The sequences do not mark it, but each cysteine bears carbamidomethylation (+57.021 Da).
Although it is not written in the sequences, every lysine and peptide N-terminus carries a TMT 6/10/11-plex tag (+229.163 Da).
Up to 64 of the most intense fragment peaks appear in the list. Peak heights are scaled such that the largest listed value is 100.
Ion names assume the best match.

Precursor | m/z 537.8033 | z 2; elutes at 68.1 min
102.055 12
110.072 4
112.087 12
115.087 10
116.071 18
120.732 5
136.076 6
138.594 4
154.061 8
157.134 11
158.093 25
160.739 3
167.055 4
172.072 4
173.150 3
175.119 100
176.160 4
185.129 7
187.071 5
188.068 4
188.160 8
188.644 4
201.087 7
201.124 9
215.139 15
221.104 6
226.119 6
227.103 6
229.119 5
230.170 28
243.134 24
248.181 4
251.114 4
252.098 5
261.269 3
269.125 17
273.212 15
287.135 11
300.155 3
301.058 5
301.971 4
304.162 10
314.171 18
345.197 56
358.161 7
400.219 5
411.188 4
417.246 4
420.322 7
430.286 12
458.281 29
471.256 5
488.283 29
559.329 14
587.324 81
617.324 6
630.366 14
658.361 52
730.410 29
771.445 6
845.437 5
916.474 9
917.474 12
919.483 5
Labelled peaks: 102.055 = imm. E, 112.087 = imm. R-NH3, 157.134 = internal AL-CO, 158.093 = y1-NH3, 175.119 = y1, 185.129 = internal AL, 201.087 = internal EA, 215.139 = internal IE-CO, 230.170 = intact tag, 243.134 = internal IE, 287.135 = y2-NH3, 304.162 = y2, 314.171 = internal IEA, 345.197 = b1, 400.219 = y3-NH3, 417.246 = y3, 430.286 = a2, 458.281 = b2, 471.256 = y4-NH3, 488.283 = y4, 559.329 = a3, 587.324 = b3, 617.324 = y5, 630.366 = a4, 658.361 = b4, 730.410 = y6, 771.445 = b5
Best match: DIEALER (prob. 0.99)
Modifications: only the fixed ones; Molecular formula: C43[13C]4H80N11[15N]O16; Calculated monoisotopic mass: 1073.5920 Da; Matched intensity: 72%; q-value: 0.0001; Neutral mass: 1073.592 Da

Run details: Species: Drosophila melanogaster. Experimental condition: material: whole embryos; time: 3-5 h after egg laying (post-MZT); extract: iPOND streptavidin pull-down of EdU-labelled nascent chromatin; multiplexed conditions: EdU pulse and thymidine chase replicates. Proteolytic enzyme: trypsin. Tandem mass spectra were obtained by HCD.